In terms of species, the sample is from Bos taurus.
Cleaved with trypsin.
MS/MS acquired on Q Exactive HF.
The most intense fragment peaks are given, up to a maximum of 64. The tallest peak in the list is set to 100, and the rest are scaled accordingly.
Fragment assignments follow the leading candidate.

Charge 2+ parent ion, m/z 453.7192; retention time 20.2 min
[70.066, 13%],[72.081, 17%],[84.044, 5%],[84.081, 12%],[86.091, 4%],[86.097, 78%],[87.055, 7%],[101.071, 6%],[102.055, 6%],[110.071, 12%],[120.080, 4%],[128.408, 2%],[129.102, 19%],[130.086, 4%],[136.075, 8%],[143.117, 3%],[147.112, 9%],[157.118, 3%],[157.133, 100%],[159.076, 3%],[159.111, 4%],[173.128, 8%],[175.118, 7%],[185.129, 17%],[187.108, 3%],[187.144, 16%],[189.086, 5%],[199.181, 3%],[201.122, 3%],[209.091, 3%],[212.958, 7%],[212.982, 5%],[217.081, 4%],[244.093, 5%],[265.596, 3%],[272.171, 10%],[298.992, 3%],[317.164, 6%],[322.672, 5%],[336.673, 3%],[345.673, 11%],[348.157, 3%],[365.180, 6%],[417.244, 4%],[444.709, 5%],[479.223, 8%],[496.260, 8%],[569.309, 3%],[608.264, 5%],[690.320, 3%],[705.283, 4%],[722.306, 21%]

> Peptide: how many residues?
It contains 7 residues.

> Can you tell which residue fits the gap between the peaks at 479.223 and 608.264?
With a residue mass of 129.043, glutamate (E) matches the gap of 129.041.

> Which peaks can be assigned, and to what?
84.044  E-H2O immonium
84.081  K-NH3 immonium
86.097  L/I immonium
87.055  N immonium
102.055  E immonium
129.102  y1-H2O
130.086  y1-NH3
147.112  y1
157.133  a2
185.129  b2
244.093  int(NE)
348.157  y2-NH3
365.180  y2
444.709  parent-H2O++
479.223  y3
608.264  y4
705.283  y5-NH3
722.306  y5

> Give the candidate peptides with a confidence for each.
AINENW[Dioxidation]K
Chance of being right: 0.90

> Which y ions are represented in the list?
y1, y2, y3, y4 and y5.